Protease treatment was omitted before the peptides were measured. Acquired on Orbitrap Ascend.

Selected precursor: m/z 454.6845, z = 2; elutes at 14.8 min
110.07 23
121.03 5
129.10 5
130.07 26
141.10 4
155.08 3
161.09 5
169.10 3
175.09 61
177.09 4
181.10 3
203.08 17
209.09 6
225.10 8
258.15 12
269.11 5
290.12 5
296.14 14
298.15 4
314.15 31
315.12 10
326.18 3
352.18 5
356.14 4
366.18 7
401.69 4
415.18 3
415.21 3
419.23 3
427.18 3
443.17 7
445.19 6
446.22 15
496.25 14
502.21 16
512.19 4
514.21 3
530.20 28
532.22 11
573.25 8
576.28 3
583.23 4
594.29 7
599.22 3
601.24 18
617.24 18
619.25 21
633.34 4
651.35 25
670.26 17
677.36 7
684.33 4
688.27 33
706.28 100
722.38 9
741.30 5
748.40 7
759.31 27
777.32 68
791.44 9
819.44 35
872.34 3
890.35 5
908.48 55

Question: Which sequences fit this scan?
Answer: MASSSMHSA
Chance of being right: 0.99

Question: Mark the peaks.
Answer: Imm-H (110.07) | a2 (175.09) | y2 (177.09) | b2 (203.08) | internal HS (225.10) | internal MH (269.11) | b3 (290.12) | y3-H2O (296.14) | y3 (314.15) | internal SMH (356.14) | y4-H2O (427.18) | internal SSMH (443.17) | y4 (445.19) | y5-H2O (514.21) | y5 (532.22) | y6-H2O (601.24) | y6 (619.25) | y7-H2O (688.27) | y7 (706.28) | y8-H2O (759.31) | y8 (777.32)

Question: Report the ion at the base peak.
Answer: m/z 706.28, ion y7, the last 7 residues (SSSMHSA), charge 1+.